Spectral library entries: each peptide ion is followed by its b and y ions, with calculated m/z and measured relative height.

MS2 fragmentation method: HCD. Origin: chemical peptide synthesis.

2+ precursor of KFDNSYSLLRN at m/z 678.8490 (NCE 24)
133.061 Th, 3 [y1]
276.171 Th, 28 [b2]
289.162 Th, 19 [y2]
391.198 Th, 47 [b3]
402.246 Th, 19 [y3]
505.241 Th, 6 [b4]
515.330 Th, 12 [y4]
592.273 Th, 6 [b5]
602.362 Th, 37 [y5]
612.822 Th, 44 [b10++]
614.801 Th, 6 [y10++]
755.336 Th, 9 [b6]
765.425 Th, 37 [y6]
842.368 Th, 6 [b7]
852.457 Th, 34 [y7]
955.452 Th, 9 [b8]
966.500 Th, 56 [y8]
1068.536 Th, 6 [b9]
1081.527 Th, 100 [y9]
1228.596 Th, 94 [y10]

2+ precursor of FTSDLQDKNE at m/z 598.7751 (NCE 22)
148.060 Th, 11 [y1]
249.123 Th, 55 [b2]
262.103 Th, 11 [y2]
336.155 Th, 1 [b3]
390.198 Th, 9 [y3]
451.182 Th, 11 [b4]
468.227 Th, 2 [b8++]
474.717 Th, 6 [y8++]
505.225 Th, 20 [y4]
525.249 Th, 26 [b9++]
564.266 Th, 11 [b5]
633.284 Th, 21 [y5]
692.325 Th, 10 [b6]
746.368 Th, 15 [y6]
807.352 Th, 8 [b7]
861.395 Th, 17 [y7]
935.447 Th, 17 [b8]
948.427 Th, 100 [y8]
1049.475 Th, 31 [y9]

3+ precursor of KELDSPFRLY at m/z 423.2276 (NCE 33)
182.081 Th, 16 [y1]
258.145 Th, 6 [b2]
287.148 Th, 18 [b5++]
295.165 Th, 5 [y2]
348.197 Th, 29 [y5++]
371.229 Th, 16 [b3]
451.266 Th, 26 [y3]
486.256 Th, 29 [b4]
487.259 Th, 10 [b8++]
573.288 Th, 15 [b5]
598.335 Th, 100 [y4]
695.388 Th, 59 [y5]
782.420 Th, 3 [y6]

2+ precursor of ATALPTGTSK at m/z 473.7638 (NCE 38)
147.113 Th, 9 [y1]
173.092 Th, 34 [b2]
234.145 Th, 18 [y2]
244.129 Th, 7 [b3]
295.661 Th, 18 [y6++]
335.193 Th, 13 [y3]
392.214 Th, 30 [y4]
493.262 Th, 25 [y5]
590.314 Th, 100 [y6]
703.398 Th, 11 [y7]
774.436 Th, 8 [y8]

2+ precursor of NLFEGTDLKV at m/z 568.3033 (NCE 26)
118.086 Th, 1 [y1]
228.134 Th, 31 [b2]
246.181 Th, 9 [y2]
359.265 Th, 8 [y3]
375.203 Th, 16 [b3]
454.740 Th, 3 [y8++]
474.292 Th, 2 [y4]
504.245 Th, 3 [b4]
511.282 Th, 2 [y9++]
575.340 Th, 2 [y5]
632.361 Th, 22 [y6]
761.404 Th, 30 [y7]
777.341 Th, 3 [b7]
908.472 Th, 100 [y8]
1021.556 Th, 2 [y9]

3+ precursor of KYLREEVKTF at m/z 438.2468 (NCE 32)
166.086 Th, 100 [y1]
267.134 Th, 75 [y2]
292.166 Th, 2 [b2]
395.229 Th, 9 [y3]
410.222 Th, 6 [b6++]
454.745 Th, 2 [y7++]
459.756 Th, 13 [b7++]
494.297 Th, 2 [y4]
511.287 Th, 21 [y8++]
523.803 Th, 11 [b8++]
574.327 Th, 8 [b9++]
592.819 Th, 36 [y9++]
819.436 Th, 9 [b6]
918.504 Th, 57 [b7]

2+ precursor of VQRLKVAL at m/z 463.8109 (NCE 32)
132.102 Th, 52 [y1]
203.139 Th, 55 [y2]
228.134 Th, 10 [b2]
302.207 Th, 3 [y3]
313.211 Th, 19 [b5++]
362.745 Th, 65 [b6++]
398.264 Th, 62 [b7++]
414.277 Th, 7 [y7++]
430.302 Th, 2 [y4]
497.319 Th, 10 [b4]
625.414 Th, 100 [b5]
699.488 Th, 12 [y6]
724.483 Th, 48 [b6]
795.520 Th, 12 [b7]
827.546 Th, 16 [y7]

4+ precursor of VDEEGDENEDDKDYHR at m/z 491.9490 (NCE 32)
156.593 Th, 5 [y2++]
175.119 Th, 67 [y1]
215.103 Th, 80 [b2]
238.124 Th, 39 [y3++]
295.638 Th, 7 [y4++]
312.178 Th, 48 [y2]
344.145 Th, 23 [b3]
359.685 Th, 27 [y5++]
417.199 Th, 48 [y6++]
473.188 Th, 9 [b4]
474.712 Th, 58 [y7++]
475.241 Th, 82 [y3]
479.196 Th, 2 [y11+++]
498.203 Th, 5 [y12+++]
539.233 Th, 47 [y8++]
590.268 Th, 79 [y4]
596.255 Th, 81 [y9++]
645.236 Th, 13 [b6]
660.776 Th, 51 [y10++]
718.363 Th, 17 [y5]
746.800 Th, 100 [y12++]
774.279 Th, 4 [b7]
811.322 Th, 45 [y13++]
833.390 Th, 22 [y6]
948.417 Th, 27 [y7]
1077.460 Th, 9 [y8]
1191.503 Th, 6 [y9]

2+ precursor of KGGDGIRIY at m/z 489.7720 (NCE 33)
182.081 Th, 8 [y1]
186.124 Th, 3 [b2]
243.145 Th, 1 [b3]
295.165 Th, 3 [y2]
342.693 Th, 7 [b7++]
358.172 Th, 6 [b4]
399.235 Th, 2 [b8++]
451.266 Th, 2 [y3]
528.278 Th, 1 [b6]
564.350 Th, 1 [y4]
621.372 Th, 30 [y5]
736.399 Th, 4 [y6]
793.420 Th, 20 [y7]
850.442 Th, 100 [y8]

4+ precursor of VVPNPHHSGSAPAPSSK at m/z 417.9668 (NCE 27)
147.113 Th, 3 [y1]
199.144 Th, 17 [b2]
209.618 Th, 12 [y4++]
234.145 Th, 7 [y2]
293.663 Th, 14 [y6++]
321.177 Th, 7 [y3]
418.230 Th, 100 [y4]
479.241 Th, 1 [b15+++]
489.267 Th, 7 [y5]
490.908 Th, 14 [y15+++]
506.752 Th, 1 [b10++]
513.254 Th, 6 [y11++]
542.270 Th, 8 [b11++]
581.784 Th, 6 [y12++]
586.320 Th, 15 [y6]
630.310 Th, 19 [y13++]
687.331 Th, 2 [y14++]
801.410 Th, 3 [y9]
888.442 Th, 4 [y10]
1025.501 Th, 4 [y11]

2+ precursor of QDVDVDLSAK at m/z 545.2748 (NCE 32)
147.113 Th, 23 [y1]
218.150 Th, 21 [y2]
244.093 Th, 24 [b2]
305.182 Th, 36 [y3]
343.161 Th, 8 [b3]
418.266 Th, 37 [y4]
458.188 Th, 2 [b4]
533.293 Th, 65 [y5]
632.361 Th, 51 [y6]
747.388 Th, 100 [y7]
846.457 Th, 43 [y8]
961.484 Th, 15 [y9]

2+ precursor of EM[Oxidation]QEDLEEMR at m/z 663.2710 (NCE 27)
175.119 Th, 22 [y1]
277.085 Th, 29 [b2]
306.159 Th, 41 [y2]
405.144 Th, 6 [b3]
435.202 Th, 55 [y3]
525.232 Th, 19 [y8++]
534.186 Th, 2 [b4]
564.245 Th, 80 [y4]
598.750 Th, 12 [y9++]
677.329 Th, 58 [y5]
792.356 Th, 100 [y6]
921.398 Th, 68 [y7]
1049.457 Th, 89 [y8]